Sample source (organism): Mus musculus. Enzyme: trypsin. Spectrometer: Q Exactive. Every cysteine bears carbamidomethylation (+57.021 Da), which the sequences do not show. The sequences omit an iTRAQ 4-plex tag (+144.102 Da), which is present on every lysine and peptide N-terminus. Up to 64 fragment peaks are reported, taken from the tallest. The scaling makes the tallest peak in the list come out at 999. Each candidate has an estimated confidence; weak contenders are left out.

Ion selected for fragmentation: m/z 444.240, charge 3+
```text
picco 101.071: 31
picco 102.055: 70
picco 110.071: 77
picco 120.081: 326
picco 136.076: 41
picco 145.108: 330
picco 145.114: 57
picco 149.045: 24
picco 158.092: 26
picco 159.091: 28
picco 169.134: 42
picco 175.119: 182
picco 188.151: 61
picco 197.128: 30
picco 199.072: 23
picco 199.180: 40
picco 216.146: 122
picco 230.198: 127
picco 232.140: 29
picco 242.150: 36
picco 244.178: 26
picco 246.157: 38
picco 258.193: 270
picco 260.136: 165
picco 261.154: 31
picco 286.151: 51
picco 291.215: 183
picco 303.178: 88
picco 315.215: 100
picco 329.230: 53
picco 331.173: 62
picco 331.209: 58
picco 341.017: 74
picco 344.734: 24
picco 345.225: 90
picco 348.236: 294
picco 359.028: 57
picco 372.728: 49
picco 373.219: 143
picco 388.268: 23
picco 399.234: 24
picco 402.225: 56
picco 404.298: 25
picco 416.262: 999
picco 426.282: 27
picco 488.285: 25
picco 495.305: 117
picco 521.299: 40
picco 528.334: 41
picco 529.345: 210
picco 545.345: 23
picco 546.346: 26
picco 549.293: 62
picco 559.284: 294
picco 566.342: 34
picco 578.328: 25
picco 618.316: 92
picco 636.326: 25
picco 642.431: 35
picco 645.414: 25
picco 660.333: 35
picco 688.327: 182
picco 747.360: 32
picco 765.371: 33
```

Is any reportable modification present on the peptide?
None.

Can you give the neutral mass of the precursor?
Evaluating 3 × (m/z − 1.00728) gives 1329.698 Da.

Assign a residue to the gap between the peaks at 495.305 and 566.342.
Here the gap is 71.037, a match for alanine (A) with its residue mass of 71.037.

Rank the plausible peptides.
1. AWFSEAFGK [99%]

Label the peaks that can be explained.
291.22: y1
348.24: y2
495.31: y3
566.34: y4
216.15: b1
402.23: b2
549.29: b3
636.33: b4
765.37: b5
331.21: y2-NH3
618.32: b4-H2O
747.36: b5-H2O
188.15: a1
521.30: a3
102.06: E immonium
120.08: F immonium
159.09: W immonium
145.11: whole tag